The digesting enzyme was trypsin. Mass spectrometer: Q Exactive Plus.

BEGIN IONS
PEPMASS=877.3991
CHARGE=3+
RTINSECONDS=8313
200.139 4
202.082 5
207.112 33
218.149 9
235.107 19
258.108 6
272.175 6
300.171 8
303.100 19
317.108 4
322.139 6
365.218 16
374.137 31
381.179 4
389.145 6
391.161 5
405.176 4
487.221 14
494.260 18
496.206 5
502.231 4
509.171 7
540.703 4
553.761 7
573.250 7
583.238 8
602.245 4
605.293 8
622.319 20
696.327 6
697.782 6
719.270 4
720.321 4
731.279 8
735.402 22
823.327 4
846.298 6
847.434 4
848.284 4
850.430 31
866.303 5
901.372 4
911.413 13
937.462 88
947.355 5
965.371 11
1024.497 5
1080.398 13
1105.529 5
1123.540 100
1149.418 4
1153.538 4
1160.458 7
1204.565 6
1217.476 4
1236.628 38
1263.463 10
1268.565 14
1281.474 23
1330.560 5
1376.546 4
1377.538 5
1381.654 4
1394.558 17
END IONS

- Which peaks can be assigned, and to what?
  - y2 +AK, 218.149
- y3 +F, 365.218
- y4 +E, 494.260
- y5 +Q, 622.319
- y6 +I, 735.402
- y7 +D, 850.430
- y8 +S, 937.462
- y9 +W, 1123.540
- y10 +L, 1236.628
- b2 +SF, 235.107
- b3 +S, 322.139
- b6 +SYM[Oxidation], 719.270
- b7 +M[Oxidation], 866.303
- b8 +V, 965.371
- b9 +D, 1080.398
- b11 +SN, 1281.474
- b12 +I, 1394.558
- y2-H2O, 200.139
- y5-NH3, 605.293
- y9-H2O, 1105.529
- y9-NH3²⁺, 553.761
- b4-H2O, 391.161
- b8-CH4SO, 901.372
- b8-H2O, 947.355
- b10-H2O, 1149.418
- b11-CH4SO, 1217.476
- b11-H2O, 1263.463
- b12-CH4SO, 1330.560
- b12-H2O, 1376.546
- b12-NH3, 1377.538
- a2, 207.112
- int SN, 202.082
- int QE, 258.108
- int LW-CO, 272.175
- int LW, 300.171
- int DSN, 317.108
- int WSD, 389.145
- int QEF, 405.176
- int LWSD, 502.231
- int M[Oxidation]M[Oxidation]VD, 509.171

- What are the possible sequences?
  SFSSYM[Oxidation]M[Oxidation]VDSNILWSDIQEFAK (99%)